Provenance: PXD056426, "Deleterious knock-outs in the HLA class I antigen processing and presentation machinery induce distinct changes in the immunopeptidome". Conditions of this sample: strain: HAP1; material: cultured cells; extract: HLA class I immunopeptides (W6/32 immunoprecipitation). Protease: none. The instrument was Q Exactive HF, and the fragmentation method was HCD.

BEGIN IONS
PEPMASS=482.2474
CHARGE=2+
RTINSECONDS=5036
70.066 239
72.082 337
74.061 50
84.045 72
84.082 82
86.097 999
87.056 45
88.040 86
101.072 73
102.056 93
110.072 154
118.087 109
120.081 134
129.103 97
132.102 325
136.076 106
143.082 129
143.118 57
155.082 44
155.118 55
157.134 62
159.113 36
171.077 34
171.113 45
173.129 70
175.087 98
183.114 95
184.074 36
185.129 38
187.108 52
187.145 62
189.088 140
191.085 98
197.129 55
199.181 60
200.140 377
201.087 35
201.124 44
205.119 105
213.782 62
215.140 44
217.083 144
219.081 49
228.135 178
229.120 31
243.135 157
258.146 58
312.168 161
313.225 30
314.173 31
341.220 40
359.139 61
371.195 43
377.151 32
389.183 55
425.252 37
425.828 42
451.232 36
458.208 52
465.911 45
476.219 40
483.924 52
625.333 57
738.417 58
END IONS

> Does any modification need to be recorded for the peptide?
No, nothing to report.

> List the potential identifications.
SMSAVVQEL [probable]

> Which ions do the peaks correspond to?
mz,ion
132.102,y1
219.081,b2
377.151,b4
476.219,b5
243.135,y2-H2O
371.195,y3-H2O
359.139,b4-H2O
458.208,b5-H2O
191.085,a2
258.146,internal SAV
389.183,internal MSAV
72.082,imm V
84.045,imm E-H2O
86.097,imm L/I
101.072,imm Q
102.056,imm E

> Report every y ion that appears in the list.
y1.